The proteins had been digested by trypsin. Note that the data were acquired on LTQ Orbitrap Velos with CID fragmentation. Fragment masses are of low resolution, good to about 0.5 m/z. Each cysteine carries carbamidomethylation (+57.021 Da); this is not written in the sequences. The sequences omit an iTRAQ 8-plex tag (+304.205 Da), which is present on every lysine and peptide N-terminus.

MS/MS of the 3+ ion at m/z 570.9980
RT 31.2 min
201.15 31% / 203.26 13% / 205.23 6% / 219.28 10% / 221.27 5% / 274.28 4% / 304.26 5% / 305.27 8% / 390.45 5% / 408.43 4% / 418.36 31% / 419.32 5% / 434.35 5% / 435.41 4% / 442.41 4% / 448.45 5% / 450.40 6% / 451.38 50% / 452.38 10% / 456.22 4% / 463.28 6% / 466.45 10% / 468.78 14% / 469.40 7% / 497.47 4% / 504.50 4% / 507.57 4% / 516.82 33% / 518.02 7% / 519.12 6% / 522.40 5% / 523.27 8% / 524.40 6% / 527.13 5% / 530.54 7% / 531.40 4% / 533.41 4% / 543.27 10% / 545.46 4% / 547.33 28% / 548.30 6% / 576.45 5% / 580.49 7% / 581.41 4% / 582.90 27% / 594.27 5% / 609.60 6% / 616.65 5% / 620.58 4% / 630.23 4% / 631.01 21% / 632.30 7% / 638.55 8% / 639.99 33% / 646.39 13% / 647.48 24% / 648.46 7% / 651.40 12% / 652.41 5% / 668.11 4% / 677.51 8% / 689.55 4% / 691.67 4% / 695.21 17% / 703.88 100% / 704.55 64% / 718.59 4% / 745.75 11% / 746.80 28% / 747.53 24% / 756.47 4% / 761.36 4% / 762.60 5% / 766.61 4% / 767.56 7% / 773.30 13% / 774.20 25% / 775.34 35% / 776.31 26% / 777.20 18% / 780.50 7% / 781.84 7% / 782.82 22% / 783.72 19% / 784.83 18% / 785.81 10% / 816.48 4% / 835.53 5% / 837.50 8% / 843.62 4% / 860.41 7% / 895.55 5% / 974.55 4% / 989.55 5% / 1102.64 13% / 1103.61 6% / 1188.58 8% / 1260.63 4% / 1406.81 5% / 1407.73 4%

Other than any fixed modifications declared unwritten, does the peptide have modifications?
None.

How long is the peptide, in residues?
Length: 9 residues.

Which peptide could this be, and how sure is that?
1. LEVEREAEK, very strong, 99%

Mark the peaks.
  418.36 b1+
  419.32 b1+ iso1
  451.38 y1+
  452.38 y1+ iso1
  466.45 b5++
  468.78 y5++
  533.41 y6++
  547.33 b2+
  548.30 b2+ iso1
  580.49 y2+
  582.90 y7++
  631.01 b8++
  638.55 y8-H2O++
  646.39 b3+
  647.48 y8++
  651.40 y3+
  652.41 y3+ iso1
  775.34 b4+
  780.50 y4+
  1260.63 b8+

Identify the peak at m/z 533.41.
m/z 533.41 is labelled y6++, which refers to the last 6 residues (EREAEK), charge 2+.

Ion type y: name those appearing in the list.
y1, y2, y3, y4, y5, y6, y7 and y8.

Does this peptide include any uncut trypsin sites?
Missed cleavages: 1; C-terminal to R5.

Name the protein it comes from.
Leucine-rich repeat-containing protein 59 (Lrrc59, Q5RJR8, Rattus norvegicus), residues 163 to 171.